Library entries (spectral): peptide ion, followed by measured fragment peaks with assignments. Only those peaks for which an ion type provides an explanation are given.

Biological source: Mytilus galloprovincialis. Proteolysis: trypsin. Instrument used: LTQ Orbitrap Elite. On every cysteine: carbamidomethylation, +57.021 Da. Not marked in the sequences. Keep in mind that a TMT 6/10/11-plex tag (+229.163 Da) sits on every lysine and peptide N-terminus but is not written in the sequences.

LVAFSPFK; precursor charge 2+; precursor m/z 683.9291
120.081; 9 (imm F) | 230.170; 100 (intact tag) | 315.260; 18 (a1) | 343.255; 38 (b1) | 376.276; 21 (y1) | 414.329; 7 (a2) | 442.323; 23 (b2) | 513.360; 23 (b3) | 620.398; 40 (y3) | 632.433; 5 (a4) |
660.427; 20 (b4) | 707.429; 27 (y4) | 719.463; 5 (a5) | 747.460; 18 (b5) | 826.510; 12 (b6-H2O) | 854.500; 14 (y5) | 925.535; 14 (y6) | 1024.598; 13 (y7)
P(correct): 99%